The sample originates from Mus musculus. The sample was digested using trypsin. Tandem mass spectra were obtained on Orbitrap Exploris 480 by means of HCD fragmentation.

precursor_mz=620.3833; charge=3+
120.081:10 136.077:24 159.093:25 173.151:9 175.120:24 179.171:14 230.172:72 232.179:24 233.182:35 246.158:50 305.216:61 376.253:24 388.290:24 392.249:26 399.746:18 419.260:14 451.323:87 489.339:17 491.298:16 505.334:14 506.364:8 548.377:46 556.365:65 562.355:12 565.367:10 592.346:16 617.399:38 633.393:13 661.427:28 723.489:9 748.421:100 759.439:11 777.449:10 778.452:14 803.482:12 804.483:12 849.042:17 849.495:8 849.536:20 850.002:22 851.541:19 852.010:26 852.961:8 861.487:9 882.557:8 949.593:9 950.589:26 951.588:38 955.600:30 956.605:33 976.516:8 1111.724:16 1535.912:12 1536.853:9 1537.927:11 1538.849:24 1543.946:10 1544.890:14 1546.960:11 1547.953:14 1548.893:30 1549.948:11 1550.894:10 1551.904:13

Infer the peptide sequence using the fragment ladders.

The precursor m/z of 620.3833 at charge 3+ translates to a neutral mass of 1858.128 Da.

From the N-terminus, the b series, with one proton (1.007) as its origin:
b1 392.249: +391.242 = S with the terminal +304.21
b2 505.334: +113.085 = L/I
b3 633.393: +128.059 = Q
b4 748.421: +115.028 = D
b6 976.516: +228.095 = a gap that fits D + L/I, or E + V, or M + P, or N + N (order open)
Subtracting water and the last b ion from MH+: 864.61 = perhaps K(+304.21) + K(+304.21)

Reading, N- to C-terminus: (tmtpro)-SLQD(228.095 Da)(864.61 Da) (unresolved stretches are given as masses). L is written for L/I.

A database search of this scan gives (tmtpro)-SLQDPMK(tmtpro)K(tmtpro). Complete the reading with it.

PM weighs 228.093, for the gap of 228.095.
K(tmtpro)K(tmtpro) weighs 864.604, for the gap of 864.61.
The whole peptide comes to 1858.117 Da, against 1858.128 measured.

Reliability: very high, 98%
Fragment assignments:
748.42 → b4
451.32 → y1
556.37 → y4²⁺
305.22 → whole tag
392.25 → b1
1111.72 → y4
505.33 → b2
633.39 → b3
976.52 → b6